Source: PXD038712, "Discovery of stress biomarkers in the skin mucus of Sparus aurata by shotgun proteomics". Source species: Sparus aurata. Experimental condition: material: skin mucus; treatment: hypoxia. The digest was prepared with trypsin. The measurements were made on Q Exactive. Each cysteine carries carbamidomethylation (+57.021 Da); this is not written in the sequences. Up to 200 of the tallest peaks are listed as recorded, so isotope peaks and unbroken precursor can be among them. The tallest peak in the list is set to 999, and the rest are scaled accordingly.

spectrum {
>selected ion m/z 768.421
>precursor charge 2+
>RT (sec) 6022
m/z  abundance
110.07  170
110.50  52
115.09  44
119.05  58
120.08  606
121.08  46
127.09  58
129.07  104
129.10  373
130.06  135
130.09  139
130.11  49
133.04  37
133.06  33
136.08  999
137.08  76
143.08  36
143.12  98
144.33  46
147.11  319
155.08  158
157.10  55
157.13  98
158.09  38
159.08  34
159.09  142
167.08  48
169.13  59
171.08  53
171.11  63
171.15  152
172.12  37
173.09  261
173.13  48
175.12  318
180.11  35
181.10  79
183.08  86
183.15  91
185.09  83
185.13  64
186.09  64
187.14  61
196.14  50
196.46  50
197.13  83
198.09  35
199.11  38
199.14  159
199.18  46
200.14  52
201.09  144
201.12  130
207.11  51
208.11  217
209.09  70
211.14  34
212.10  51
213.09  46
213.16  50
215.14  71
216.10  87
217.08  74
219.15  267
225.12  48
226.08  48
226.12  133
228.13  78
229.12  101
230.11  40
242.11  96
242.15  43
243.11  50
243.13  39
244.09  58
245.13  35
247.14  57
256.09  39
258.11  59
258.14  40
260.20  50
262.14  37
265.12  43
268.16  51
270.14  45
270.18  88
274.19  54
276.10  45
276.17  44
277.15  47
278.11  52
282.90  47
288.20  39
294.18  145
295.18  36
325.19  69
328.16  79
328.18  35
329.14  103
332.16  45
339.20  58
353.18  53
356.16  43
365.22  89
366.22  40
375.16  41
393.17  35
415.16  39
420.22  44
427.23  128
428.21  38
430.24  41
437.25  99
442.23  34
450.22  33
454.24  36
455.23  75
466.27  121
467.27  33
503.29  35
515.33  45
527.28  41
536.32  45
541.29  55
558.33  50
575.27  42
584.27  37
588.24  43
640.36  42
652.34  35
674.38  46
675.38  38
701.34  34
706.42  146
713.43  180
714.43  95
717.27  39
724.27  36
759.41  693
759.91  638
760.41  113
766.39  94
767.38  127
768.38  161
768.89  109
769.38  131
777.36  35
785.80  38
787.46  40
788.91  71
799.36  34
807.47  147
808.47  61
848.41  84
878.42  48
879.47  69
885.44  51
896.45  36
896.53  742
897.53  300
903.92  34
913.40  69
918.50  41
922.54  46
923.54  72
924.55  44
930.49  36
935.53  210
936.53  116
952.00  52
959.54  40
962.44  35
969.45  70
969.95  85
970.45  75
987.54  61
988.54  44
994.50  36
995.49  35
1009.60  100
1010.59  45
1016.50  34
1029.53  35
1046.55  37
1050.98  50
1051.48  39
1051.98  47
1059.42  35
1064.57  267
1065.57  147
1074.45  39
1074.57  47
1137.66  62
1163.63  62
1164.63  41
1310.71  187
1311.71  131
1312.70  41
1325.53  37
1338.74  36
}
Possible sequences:
  QPFVEQTGLVYVR - highly likely, 90%
Elemental formula: C71H110N18O20
Theoretical neutral mass: 1534.8144 Da
Share of listed intensity explained: 33%
Cleavages seen: 10 of 12
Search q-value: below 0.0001
Residues the ladder does not order: Q1-P2, G8-L9
Peak labels:
120.08  immonium F
121.08  immonium F M+1
136.08  immonium Y
137.08  immonium Y M+1
158.09  y1-NH3
175.12  y1
208.11  b2-H2O
209.09  b2-NH3
226.12  b2
270.18  GLV internal
274.19  y2
356.16  b3-NH3
420.22  y3-NH3
437.25  y3
454.24  b4-H2O
455.23  b4-NH3
536.32  y4
584.27  b5-NH3
706.42  y6
759.41  precursor-H2O++
759.91  precursor-H2O++ M+1
760.41  precursor-H2O++ M+2
807.47  y7
808.47  y7 M+1
918.50  y8-NH3
935.53  y8
936.53  y8 M+1
1046.55  y9-H2O
1064.57  y9
1065.57  y9 M+1
1163.63  y10
1164.63  y10 M+1
1310.71  y11
1311.71  y11 M+1